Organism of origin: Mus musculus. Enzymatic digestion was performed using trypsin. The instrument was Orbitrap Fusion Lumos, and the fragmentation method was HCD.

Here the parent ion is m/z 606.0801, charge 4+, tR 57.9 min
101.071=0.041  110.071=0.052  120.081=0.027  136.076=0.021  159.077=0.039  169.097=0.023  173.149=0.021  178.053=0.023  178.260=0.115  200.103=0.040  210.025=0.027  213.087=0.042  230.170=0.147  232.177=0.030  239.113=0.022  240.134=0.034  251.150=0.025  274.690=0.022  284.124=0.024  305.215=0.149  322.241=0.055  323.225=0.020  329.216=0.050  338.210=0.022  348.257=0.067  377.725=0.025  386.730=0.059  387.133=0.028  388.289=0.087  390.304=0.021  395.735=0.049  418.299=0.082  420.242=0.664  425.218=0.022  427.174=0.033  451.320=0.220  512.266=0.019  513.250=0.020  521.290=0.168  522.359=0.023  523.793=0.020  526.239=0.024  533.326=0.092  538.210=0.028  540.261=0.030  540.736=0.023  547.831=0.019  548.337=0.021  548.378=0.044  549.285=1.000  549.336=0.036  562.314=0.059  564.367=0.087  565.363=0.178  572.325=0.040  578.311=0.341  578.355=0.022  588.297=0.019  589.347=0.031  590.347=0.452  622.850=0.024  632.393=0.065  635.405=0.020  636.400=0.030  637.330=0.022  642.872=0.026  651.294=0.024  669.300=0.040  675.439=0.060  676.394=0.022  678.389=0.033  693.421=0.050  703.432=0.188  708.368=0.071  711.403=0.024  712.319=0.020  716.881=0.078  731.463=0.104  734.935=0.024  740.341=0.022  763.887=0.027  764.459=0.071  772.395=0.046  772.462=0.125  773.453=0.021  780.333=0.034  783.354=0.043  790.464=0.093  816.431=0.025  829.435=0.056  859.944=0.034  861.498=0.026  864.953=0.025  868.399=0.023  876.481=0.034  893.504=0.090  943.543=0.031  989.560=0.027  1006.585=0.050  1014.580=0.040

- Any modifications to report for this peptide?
  Yes, the peptide carries a TMTpro tag on the N-terminus and a TMTpro tag on K17.

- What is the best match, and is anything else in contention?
  [TMTpro]-IDGISAQGMTHLEAQNK[TMTpro]
How sure: 0.99

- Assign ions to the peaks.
  imm(Q) = 101.071, imm(H) = 110.071, intact tag = 305.215, a1 = 390.304, b1 = 418.299, internal GMTH = 427.174, y1 = 451.320, b2 = 533.326, y2-NH3 = 548.337, y2 = 565.363, y7 2+ = 572.325, b3 = 590.347, y8 2+ = 622.850, a4 = 675.439, y3-NH3 = 676.394, y3 = 693.421, b4 = 703.432, b11 2+ = 708.368, y10 2+ = 716.881, y4 = 764.459, y11-NH3 2+ = 772.395, b5 = 790.464, y12 2+ = 816.431, b13 2+ = 829.435, y13 2+ = 859.944, b6 = 861.498, b14 2+ = 864.953, y5-NH3 = 876.481, y5 = 893.504, b7 = 989.560, y6 = 1006.585

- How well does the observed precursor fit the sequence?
  The calculated m/z equals 606.0817; accordingly, the error equals -2.7 ppm.

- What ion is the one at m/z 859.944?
  The ion observed at m/z 859.944 is y13 2+. It represents the last 13 residues (SAQGMTHLEAQNK), charge 2+.